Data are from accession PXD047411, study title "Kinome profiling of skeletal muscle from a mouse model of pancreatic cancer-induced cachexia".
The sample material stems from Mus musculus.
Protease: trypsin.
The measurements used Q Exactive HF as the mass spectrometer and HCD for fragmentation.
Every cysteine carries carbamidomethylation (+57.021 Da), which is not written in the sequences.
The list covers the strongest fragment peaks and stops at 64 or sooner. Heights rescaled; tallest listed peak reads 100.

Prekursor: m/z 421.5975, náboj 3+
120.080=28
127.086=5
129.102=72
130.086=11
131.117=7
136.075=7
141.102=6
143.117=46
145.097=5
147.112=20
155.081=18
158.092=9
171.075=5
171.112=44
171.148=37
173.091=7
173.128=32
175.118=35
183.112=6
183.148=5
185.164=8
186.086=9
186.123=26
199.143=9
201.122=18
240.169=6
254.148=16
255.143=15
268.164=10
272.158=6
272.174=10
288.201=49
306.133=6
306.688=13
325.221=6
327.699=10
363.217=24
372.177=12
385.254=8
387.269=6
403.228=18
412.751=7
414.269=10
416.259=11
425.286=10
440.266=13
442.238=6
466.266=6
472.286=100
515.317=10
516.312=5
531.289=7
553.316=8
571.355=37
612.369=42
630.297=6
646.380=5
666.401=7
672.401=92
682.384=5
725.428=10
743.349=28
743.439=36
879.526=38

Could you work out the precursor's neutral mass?
1261.771 Da. Working: subtract the proton mass 1.00728 from the m/z, then multiply by 3.

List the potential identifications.
VVGKPGIPTGPIK - almost certain

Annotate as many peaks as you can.
129.102 = y(1)-H2O | 130.086 = y(1)-NH3 | 147.112 = y(1) | 171.148 = a(2) | 199.143 = b(2) | 306.688 = y(6)++ | 414.269 = y(4) | 416.259 = b(9)-H2O++ | 440.266 = y(9)++ | 515.317 = y(5) | 612.369 = y(6) | 879.526 = y(9)

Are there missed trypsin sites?
The peptide contains none.

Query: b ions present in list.
b2.